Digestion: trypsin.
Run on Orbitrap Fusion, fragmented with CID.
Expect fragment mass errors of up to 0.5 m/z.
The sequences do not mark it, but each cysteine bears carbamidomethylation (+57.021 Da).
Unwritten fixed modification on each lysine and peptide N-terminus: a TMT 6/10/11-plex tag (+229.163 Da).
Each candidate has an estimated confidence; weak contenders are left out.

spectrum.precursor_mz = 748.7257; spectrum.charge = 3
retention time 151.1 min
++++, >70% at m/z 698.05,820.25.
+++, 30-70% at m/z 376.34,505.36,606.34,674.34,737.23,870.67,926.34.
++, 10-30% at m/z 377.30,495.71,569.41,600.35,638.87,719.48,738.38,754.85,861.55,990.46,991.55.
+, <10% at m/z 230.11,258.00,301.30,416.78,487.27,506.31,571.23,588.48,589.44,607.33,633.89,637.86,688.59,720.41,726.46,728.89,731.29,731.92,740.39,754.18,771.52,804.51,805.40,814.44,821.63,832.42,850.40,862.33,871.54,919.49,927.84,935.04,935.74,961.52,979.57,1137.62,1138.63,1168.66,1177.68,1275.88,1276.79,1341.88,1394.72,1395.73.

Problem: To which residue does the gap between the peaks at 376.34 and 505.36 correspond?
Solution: Gap: 129.02 | Match: glutamate (E) | Residue mass: 129.04

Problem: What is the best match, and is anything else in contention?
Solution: GEAIGFDAFQEIMTEK 0.99

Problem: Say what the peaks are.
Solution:
376.34 → y1
377.30 → y1 iso1
487.27 → b3 or y2-H2O
495.71 → b8(2+)
505.36 → y2
506.31 → y2 iso1
569.41 → b9(2+)
600.35 → b4
606.34 → y3
607.33 → y3 iso1
698.05 → b11(2+)
719.48 → y4-H2O
737.23 → y4
738.38 → y4 iso1
754.85 → b12(2+)
804.51 → b6
820.25 → b13(2+)
832.42 → y5-H2O
850.40 → y5
861.55 → b14-H2O(2+)
870.67 → b14(2+)
919.49 → b7
935.04 → b15(2+)
961.52 → y6-H2O
990.46 → b8
1137.62 → b9
1138.63 → b9 iso1
1394.72 → b11

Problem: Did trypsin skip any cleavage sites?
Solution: Zero.

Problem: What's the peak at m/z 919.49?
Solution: The peak at m/z 919.49 belongs to b7, i.e. the first 7 residues (GEAIGFD), charge 1+.

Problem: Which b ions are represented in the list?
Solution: b4, b6, b7, b8, b9, b11, b12, b13, b14 and b15.